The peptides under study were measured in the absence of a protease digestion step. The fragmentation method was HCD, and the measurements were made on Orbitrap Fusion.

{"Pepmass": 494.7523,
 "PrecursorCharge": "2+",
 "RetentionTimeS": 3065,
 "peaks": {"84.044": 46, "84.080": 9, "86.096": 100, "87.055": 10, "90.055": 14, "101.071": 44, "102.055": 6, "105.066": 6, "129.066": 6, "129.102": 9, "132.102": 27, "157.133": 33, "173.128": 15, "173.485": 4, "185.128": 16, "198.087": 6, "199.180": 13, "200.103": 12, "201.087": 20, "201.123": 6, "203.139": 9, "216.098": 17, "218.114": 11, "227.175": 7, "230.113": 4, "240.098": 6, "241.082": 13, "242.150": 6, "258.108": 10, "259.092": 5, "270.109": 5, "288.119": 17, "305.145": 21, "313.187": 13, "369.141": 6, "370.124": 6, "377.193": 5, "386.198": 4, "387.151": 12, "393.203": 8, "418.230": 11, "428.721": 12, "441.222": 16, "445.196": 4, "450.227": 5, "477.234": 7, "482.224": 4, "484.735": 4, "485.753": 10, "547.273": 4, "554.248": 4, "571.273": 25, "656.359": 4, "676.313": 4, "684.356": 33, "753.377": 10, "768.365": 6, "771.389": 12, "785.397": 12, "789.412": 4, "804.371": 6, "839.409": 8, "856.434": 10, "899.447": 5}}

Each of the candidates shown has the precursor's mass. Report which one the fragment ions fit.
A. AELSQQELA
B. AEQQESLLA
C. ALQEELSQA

C. Ion matches (b and y): 4 for A, 4 for B and 13 for C.

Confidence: firm
Ions assigned: 90.055 y1; 218.114 y2; 305.145 y3; 418.230 y4; 547.273 y5; 676.313 y6; 804.371 y7; 185.128 b2; 313.187 b3; 571.273 b5; 684.356 b6; 771.389 b7; 899.447 b8; 200.103 y2-H2O; 201.087 y2-NH3; 288.119 y3-NH3; 554.248 b5-NH3; 753.377 b7-H2O; 157.133 a2; 656.359 a6; 173.128 LS-CO internal; 198.087 SQ-H2O internal; 201.123 LS internal; 216.098 SQ internal; 230.113 QE-CO internal; 240.098 QE-H2O internal; 241.082 EE-H2O internal; 242.150 LQ internal; 258.108 QE internal; 259.092 EE internal; 369.141 QEE-H2O internal; 387.151 QEE internal; 84.044 immonium E-H2O; 86.096 immonium L/I; 101.071 immonium Q; 102.055 immonium E